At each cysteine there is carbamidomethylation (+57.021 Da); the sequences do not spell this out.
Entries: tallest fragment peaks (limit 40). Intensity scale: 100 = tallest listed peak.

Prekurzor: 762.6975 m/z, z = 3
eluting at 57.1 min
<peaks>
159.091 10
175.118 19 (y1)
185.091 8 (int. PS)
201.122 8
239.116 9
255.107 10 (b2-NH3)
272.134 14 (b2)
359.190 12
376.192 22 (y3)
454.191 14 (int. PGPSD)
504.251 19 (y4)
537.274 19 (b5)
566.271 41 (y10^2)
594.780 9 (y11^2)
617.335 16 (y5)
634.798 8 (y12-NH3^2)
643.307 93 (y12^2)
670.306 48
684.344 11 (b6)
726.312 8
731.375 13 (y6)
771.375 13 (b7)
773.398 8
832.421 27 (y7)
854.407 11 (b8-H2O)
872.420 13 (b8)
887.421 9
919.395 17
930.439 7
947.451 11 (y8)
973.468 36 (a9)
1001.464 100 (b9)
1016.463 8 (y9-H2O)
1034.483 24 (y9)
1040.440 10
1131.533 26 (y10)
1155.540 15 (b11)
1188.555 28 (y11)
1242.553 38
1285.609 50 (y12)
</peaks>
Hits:
1. DRPPAFSTEPGPSDTNLQSNR, secure
PTMs: none
Calculated mass: 2285.0673 Da
Precursor mass error: +1.5 ppm
Share of listed intensity explained: 79%
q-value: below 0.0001
From protein: NACHT domain-containing protein (A0A671W261)
Organism: Sparus aurata

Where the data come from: The sample originates from Sparus aurata. Sample conditions: material: skin mucus; treatment: hypoxia. The peptides result from digestion with trypsin. MS/MS acquired on Q Exactive.